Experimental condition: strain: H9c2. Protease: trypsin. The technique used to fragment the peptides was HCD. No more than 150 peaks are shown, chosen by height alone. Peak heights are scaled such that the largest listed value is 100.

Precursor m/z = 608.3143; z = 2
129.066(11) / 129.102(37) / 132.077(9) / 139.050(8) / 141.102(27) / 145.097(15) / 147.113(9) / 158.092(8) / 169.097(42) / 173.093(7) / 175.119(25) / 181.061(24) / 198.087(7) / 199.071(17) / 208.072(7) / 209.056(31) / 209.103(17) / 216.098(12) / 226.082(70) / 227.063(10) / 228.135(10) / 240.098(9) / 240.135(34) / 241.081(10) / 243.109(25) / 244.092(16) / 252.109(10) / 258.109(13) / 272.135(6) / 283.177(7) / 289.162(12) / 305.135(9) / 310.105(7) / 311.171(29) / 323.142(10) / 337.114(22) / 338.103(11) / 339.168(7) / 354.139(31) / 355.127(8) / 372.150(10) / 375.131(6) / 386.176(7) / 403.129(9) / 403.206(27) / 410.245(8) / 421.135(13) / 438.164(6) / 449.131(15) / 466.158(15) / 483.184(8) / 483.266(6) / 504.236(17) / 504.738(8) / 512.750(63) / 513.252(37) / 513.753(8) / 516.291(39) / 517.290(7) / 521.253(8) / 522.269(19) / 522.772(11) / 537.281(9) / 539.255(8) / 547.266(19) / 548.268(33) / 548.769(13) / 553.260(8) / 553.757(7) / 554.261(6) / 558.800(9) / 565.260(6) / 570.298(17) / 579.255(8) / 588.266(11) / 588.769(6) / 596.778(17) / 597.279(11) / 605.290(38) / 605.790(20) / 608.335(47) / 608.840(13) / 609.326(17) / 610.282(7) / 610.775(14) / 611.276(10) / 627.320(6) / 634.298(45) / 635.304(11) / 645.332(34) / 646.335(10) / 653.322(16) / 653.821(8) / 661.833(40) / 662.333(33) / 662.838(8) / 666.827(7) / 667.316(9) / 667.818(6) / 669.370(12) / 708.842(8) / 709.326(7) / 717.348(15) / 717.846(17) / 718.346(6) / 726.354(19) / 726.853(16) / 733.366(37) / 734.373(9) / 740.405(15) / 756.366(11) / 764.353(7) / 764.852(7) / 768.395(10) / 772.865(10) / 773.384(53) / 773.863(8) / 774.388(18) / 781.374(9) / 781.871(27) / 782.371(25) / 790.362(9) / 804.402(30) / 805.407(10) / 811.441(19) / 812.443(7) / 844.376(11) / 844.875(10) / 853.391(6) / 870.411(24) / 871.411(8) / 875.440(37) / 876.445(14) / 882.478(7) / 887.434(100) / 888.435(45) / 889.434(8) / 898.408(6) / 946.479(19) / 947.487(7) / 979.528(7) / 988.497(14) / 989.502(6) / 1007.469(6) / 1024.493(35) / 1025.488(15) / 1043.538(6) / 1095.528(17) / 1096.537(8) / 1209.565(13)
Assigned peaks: {"175.119": "y(1) +R", "547.266": "y(4) +PM(ox)Q", "634.298": "y(5) +S", "733.366": "y(6) +V", "804.402": "y(7) +A", "875.440": "y(8) +A", "946.479": "y(9) +A", "1043.538": "y(10) +P", "522.269": "y(10)++", "173.093": "b(2) +TA", "158.092": "y(1)-NH3", "483.266": "y(4)-CH4SO", "570.298": "y(5)-CH4SO", "669.370": "y(6)-CH4SO", "740.405": "y(7)-CH4SO", "811.441": "y(8)-CH4SO", "882.478": "y(9)-CH4SO", "979.528": "y(10)-CH4SO", "145.097": "a(2)", "522.772": "y(10)++ 13C", "635.304": "y(5) 13C", "734.373": "y(6) 13C", "805.407": "y(7) 13C", "812.443": "y(8)-CH4SO 13C", "876.445": "y(8) 13C", "947.487": "y(9) 13C"}
Possible identities:
#1 TAPAAAVSPM(ox)QR	confident
PTMs: oxidation on M10
Monoisotopic mass: 1214.6078 Da
Error: +5.2 ppm
Explained intensity: 17%
Precursor neutral mass: 1214.614 Da
Residues the ladder does not order: T1-A2, P9-Q11